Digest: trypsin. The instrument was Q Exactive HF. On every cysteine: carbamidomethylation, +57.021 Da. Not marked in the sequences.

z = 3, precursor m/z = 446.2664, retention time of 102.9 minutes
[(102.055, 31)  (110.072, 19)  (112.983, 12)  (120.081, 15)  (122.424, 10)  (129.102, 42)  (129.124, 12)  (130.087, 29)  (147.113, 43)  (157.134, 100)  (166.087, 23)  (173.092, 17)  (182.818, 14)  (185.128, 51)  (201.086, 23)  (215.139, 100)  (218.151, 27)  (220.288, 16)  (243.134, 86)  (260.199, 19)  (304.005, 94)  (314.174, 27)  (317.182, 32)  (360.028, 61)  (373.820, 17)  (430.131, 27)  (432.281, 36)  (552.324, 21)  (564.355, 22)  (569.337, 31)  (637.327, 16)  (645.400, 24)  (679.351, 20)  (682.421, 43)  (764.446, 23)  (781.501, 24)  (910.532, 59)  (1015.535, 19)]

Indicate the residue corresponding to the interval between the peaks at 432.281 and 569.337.
The match is histidine (H): gap 137.056, residue mass 137.059.

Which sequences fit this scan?
LEALEVLHTLAK 99%

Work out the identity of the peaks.
147.113 is y1 +K, 218.151 is y2 +A, 432.281 is y4 +TL, 569.337 is y5 +H, 682.421 is y6 +L, 781.501 is y7 +V, 910.532 is y8 +E, 243.134 is b2 +LE, 314.174 is b3 +A, 129.102 is y1-H2O, 130.087 is y1-NH3, 552.324 is y5-NH3, 215.139 is a2, 157.134 is int(AL-CO), 173.092 is int(EA-CO), 185.128 is int(AL), 201.086 is int(EA), 102.055 is immonium E, 110.072 is immonium H

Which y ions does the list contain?
y1, y2, y4, y5, y6, y7 and y8.

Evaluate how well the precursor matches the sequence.
The m/z calculates to 446.2660, so the error is +0.9 ppm.